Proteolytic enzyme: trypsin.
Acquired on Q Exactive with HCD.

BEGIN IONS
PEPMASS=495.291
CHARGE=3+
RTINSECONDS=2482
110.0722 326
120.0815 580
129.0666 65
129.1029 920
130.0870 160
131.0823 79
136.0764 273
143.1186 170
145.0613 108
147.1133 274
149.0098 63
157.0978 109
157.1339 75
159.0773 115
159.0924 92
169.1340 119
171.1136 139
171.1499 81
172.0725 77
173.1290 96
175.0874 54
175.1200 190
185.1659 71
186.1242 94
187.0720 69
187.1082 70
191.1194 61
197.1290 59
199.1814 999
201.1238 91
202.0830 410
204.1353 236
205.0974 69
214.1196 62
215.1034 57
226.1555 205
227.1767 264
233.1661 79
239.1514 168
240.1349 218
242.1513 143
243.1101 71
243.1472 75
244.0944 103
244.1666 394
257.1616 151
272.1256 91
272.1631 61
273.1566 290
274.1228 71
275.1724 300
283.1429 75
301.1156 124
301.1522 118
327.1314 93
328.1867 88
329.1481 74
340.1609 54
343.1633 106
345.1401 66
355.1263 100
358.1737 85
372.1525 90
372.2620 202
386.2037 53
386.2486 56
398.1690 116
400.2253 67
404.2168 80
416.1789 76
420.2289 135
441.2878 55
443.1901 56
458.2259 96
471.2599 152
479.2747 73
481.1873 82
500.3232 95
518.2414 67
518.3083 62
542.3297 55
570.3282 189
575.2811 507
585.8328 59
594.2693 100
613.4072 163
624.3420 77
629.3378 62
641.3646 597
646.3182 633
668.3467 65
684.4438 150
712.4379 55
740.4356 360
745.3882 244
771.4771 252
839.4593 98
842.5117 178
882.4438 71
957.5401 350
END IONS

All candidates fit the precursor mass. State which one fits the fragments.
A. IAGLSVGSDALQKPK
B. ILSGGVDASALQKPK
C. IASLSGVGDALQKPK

The answer is ILSGGVDASALQKPK, option B.

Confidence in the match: almost certain, 99%
Annotated peaks:
y1+ 147.11
y2+ 244.17
y3+ 372.26
y4+ 500.32
y5+ 613.41
y6+ 684.44
y7+ 771.48
y8+ 842.51
y9+ 957.54
y9++ 479.27
y12++ 585.83
b2+ 227.18
y1-H2O+ 129.10
y1-NH3+ 130.09
y2-H2O+ 226.16
y4-NH3++ 242.15
b7-H2O+ 624.34
a2+ 199.18
internal SGG 202.08
internal GGV 214.12
internal GVD 272.13
internal SAL 272.16
internal SGGV 301.15
internal GGVD 329.15
internal GVDA 343.16
internal DASA 345.14
internal ALQK 441.29
Likely also present: KNDIVAVVAGNEAGK (3+), giving y2+ 204.14, b2+ 243.15, y3+ 275.17, b3+ 358.17, y4+ 404.22, b4+ 471.26, b5+ 570.33, y6+ 575.28, b6+ 641.36, y7+ 646.32, b7+ 740.44, y8+ 745.39